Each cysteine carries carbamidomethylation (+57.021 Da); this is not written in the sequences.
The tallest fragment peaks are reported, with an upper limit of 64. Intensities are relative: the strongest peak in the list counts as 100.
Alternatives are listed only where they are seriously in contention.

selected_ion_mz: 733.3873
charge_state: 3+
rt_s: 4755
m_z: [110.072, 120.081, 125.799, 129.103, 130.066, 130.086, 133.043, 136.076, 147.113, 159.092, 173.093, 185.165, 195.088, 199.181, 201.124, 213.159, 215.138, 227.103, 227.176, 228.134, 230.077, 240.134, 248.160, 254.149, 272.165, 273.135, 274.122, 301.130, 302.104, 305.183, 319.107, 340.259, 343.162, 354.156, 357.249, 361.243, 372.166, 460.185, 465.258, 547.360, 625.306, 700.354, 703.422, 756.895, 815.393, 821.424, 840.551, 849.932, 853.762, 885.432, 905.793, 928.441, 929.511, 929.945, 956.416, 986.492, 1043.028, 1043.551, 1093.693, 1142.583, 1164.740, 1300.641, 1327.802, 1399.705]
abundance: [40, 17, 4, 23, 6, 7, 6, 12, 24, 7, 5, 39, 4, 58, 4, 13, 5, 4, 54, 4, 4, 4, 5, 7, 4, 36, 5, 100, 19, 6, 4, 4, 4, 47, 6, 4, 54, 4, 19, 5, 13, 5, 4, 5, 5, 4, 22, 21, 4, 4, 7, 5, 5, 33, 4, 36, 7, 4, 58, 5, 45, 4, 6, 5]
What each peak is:
147.113	y1+ +K
361.243	y3+ +TL
815.393	y7+
1300.641	y11+
1399.705	y12+ +V
700.354	y12++
756.895	y13++ +L
821.424	y14++ +E
849.932	y15++ +G
929.945	y16++ +C
986.492	y17++ +L
1043.028	y18++ +L
227.176	b2+ +IL
340.259	b3+ +L
129.103	y1-H2O+
130.086	y1-NH3+
199.181	a2+
460.185	internal LCGE
110.072	immonium H
133.043	immonium C(cam)
Interpretation: ILLCGELVEVEKHDSDTLK 99%
Modified residues: only the fixed ones | Backbone bonds with an ion: 11 of 18 | Measured neutral mass: 2197.140 Da | Stretches of unproven order: E9-K12, H13-D16, T17-L18

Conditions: organism=Arabidopsis thaliana. Proteolytic enzyme: trypsin. Recorded with HCD fragmentation (instrument: Q Exactive HF).